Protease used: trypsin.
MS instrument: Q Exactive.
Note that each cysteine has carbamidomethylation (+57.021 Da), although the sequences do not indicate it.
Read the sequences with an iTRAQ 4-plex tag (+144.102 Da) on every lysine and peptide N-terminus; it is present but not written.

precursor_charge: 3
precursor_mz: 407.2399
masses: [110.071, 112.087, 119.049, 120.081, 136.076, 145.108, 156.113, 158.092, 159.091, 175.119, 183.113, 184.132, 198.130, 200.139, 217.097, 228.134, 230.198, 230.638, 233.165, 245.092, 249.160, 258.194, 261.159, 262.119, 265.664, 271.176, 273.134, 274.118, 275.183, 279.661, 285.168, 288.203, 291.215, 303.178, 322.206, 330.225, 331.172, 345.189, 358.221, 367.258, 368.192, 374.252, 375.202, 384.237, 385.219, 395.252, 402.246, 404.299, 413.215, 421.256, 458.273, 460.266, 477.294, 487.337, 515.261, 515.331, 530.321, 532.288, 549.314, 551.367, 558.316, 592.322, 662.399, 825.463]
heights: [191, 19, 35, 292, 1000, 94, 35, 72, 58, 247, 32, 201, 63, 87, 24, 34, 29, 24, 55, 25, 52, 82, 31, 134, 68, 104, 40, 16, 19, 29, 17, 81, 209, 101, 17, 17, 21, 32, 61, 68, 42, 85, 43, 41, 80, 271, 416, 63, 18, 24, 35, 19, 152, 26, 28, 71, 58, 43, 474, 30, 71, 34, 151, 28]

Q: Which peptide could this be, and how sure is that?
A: IHYLFNLR
Confidence: confident, 99%

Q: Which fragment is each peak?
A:
mz,ion
136.076,Imm-Y
549.314,y4
402.246,y3
120.081,Imm-F
395.252,b2
175.119,y1
110.071,Imm-H
662.399,y5
262.119,internal FN
271.176,y2-NH3
145.108,cleaved tag
200.139,internal NL-CO
258.194,b1
288.203,y2
385.219,y3-NH3
158.092,y1-NH3
558.316,b3
367.258,a2
198.130,b2++
530.321,a3
233.165,internal LF-CO
375.202,internal LFN
532.288,y4-NH3
384.237,y3-H2O
228.134,internal NL
261.159,internal LF
279.661,b3++
230.198,a1
825.463,y6
112.087,Imm-R-NH3

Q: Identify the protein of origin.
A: Dynein axonemal heavy chain 2 (Dnah2, P0C6F1), residues 2639 to 2646.

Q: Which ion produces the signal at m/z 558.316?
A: m/z 558.316, ion b3, the first 3 residues (IHY), charge 1+.

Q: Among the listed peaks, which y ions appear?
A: y1, y2, y3, y4, y5 and y6.

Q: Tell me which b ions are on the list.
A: b1, b2 and b3.